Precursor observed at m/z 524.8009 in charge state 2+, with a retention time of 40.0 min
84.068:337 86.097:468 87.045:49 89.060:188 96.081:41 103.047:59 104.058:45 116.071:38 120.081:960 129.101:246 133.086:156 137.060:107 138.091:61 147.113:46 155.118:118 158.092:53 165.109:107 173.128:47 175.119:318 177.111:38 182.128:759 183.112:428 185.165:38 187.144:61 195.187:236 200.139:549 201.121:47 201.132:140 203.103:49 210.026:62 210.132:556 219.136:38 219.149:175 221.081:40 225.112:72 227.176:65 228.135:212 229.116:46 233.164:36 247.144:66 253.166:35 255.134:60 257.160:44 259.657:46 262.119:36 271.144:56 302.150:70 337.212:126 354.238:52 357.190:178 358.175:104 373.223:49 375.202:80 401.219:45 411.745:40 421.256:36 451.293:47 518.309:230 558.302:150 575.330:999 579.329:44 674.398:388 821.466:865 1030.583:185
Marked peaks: 175.119: y1, 421.256: y3, 518.309: y4, 259.657: y4^2, 575.330: y5, 674.398: y6, 821.466: y7, 228.135: b2, 375.202: b3, 158.092: y1-17, 257.160: y2-17, 558.302: y5-17, 357.190: b3-18, 358.175: b3-17, 200.139: a2, 219.149: internal-VF-28, 247.144: internal-VF, 302.150: internal-GPF, 401.219: internal-FVGP, 120.081: immonium F
Sequences that fit: {"QVFVGPFVR": "99%"}
Molecular formula: C51H77N13O11; Precursor error: +0.7 ppm; Cleavages seen: 6 of 8; Stretches of unproven order: Q1-V2, F7-V8

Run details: The sample: organism: Physcomitrella patens. Digestion enzyme: trypsin. Spectrometer: Q Exactive.